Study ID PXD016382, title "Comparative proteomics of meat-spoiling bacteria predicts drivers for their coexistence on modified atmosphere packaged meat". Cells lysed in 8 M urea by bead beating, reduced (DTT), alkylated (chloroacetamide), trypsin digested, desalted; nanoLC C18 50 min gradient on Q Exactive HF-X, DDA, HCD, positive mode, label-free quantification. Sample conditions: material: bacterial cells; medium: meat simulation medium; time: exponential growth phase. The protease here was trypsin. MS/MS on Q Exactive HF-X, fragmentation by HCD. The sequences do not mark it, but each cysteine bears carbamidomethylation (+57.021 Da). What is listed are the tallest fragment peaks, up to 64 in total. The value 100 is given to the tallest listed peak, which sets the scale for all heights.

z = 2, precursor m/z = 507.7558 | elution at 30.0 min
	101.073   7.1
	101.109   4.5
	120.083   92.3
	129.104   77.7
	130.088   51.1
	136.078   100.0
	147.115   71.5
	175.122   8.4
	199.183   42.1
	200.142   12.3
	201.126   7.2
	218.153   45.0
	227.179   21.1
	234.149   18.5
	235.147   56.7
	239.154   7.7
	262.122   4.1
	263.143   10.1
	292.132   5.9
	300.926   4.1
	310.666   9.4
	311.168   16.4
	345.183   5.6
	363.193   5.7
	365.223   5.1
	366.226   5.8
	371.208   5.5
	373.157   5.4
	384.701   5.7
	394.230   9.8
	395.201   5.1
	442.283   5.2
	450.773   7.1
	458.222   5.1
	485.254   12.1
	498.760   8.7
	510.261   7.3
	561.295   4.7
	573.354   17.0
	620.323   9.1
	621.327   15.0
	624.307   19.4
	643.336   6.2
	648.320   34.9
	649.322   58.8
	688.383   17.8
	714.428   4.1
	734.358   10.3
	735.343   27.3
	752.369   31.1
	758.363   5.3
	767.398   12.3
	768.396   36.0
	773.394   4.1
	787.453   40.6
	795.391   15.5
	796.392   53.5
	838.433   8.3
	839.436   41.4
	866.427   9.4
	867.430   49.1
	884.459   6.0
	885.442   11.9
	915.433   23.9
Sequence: VYQNFESK
Chance of being right: 99%
PTMs: none
Molecular formula: C46H67N11O15
Error: +15.0 ppm
Matched intensity: 46%
Cleavages seen: 7 of 7
Organism: Carnobacterium maltaromaticum
Neutral mass: 1013.497 Da
Order not fixed by the main ion series: none
Fragment matches: imm(Y) (136.078) | imm(F) (120.083) | y1-H2O+ (129.104) | y1+ (147.115) | a2+ (235.147) | y1-NH3+ (130.088) | y6+ (752.369) | y6-NH3+ (735.343) | y7+ (915.433) | y5+ (624.307) | y2+ (234.149) | y6-H2O+ (734.358) | b2+ (263.143) | y4+ (510.261) | imm(Q) (101.073) | y3+ (363.193) | y3-H2O+ (345.183) | y7++ (458.222) | imm(K) (101.109)
Probably mixed in: VRDNYFAK, charge 2, m/z 506.77; its peaks: y2+ (218.153) | y3+ (365.223) | b3+ (371.208) | b4+ (485.254) | b5+ (648.320) | b6+ (795.391) | b7+ (866.427)